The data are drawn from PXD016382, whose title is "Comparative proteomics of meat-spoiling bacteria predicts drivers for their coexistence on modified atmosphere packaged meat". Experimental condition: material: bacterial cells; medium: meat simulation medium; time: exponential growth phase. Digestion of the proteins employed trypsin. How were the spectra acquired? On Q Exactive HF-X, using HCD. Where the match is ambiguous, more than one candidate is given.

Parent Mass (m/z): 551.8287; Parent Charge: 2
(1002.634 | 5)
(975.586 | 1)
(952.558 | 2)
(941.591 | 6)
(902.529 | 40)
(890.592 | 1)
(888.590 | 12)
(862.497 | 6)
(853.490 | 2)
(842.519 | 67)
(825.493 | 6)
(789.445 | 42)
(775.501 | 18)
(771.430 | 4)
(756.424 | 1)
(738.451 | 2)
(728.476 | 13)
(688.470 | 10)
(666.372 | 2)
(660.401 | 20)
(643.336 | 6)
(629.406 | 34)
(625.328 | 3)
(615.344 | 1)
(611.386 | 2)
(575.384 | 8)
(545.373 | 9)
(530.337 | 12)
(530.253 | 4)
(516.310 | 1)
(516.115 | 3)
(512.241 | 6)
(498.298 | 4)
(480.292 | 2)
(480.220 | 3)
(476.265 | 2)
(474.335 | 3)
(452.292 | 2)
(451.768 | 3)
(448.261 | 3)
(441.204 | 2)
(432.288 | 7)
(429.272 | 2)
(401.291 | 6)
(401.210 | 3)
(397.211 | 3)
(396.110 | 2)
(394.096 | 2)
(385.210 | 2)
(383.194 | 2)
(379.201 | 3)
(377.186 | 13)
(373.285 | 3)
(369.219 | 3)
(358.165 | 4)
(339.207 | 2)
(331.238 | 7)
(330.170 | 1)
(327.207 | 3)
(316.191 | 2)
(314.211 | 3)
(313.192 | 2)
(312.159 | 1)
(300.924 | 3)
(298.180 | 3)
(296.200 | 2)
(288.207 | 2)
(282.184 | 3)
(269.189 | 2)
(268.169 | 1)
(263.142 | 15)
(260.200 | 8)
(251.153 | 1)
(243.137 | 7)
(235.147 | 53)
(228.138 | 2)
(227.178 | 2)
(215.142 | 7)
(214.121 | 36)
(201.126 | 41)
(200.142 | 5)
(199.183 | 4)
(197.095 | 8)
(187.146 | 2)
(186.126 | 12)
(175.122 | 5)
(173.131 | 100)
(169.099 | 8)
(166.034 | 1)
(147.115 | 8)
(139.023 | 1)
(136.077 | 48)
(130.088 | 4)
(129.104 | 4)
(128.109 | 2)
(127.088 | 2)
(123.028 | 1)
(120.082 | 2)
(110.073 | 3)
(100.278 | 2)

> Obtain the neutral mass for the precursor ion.
Computed: 1101.643 Da. Method: (m/z − 1.00728) × 2.

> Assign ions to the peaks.
147.12 = y1, 260.20 = y2, 331.24 = y3, 432.29 = y4, 545.37 = y5, 660.40 = y6, 789.45 = y7, 902.53 = y8, 451.77 = y8^2, 201.13 = b2, 314.21 = b3, 129.10 = y1-H2O, 130.09 = y1-NH3, 771.43 = y7-H2O, 296.20 = b3-H2O, 173.13 = a2, 312.16 = internal DLT-H2O, 330.17 = internal DLT, 358.17 = internal IED, 401.21 = internal DLTA

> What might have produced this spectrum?
SLIEDLTALK
Conf.: very high
Likely co-fragmented peptide: VNLSITTLLK (2+), giving 214.12 = b2, 327.21 = b3, 373.29 = y3, 474.34 = y4, 575.38 = y5, 688.47 = y6, 775.50 = y7, 888.59 = y8, 1002.63 = y9